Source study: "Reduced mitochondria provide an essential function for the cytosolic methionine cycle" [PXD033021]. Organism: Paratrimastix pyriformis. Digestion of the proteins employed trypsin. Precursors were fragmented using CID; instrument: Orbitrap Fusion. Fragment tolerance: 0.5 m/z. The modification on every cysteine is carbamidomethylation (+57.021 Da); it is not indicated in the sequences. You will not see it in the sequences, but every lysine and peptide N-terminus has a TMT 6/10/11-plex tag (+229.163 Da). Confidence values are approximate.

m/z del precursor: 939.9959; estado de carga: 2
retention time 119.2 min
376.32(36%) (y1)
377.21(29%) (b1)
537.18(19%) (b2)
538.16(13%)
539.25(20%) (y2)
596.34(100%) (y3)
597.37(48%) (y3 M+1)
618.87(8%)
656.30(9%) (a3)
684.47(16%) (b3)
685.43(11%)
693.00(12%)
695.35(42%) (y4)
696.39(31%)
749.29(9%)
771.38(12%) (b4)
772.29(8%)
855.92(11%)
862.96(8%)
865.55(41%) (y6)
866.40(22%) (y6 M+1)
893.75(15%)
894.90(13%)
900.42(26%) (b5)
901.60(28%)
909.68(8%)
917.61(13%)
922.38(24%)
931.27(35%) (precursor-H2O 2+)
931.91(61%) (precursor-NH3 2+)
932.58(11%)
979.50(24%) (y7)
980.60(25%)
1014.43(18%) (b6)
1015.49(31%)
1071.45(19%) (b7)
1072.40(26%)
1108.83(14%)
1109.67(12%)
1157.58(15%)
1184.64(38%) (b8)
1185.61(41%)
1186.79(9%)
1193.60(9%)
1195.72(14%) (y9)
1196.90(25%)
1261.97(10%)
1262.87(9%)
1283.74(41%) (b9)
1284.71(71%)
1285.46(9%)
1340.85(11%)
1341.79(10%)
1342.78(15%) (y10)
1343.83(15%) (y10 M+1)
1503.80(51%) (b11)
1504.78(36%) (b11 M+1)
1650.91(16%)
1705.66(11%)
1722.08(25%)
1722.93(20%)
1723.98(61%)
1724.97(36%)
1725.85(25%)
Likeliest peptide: FCFSENGLVGYK [99%]
Mods: only the fixed ones; Calculated monoisotopic mass: 1877.9752 Da; Error: +1.1 ppm; Protein's organism: Paratrimastix pyriformis; Order taken from the database: none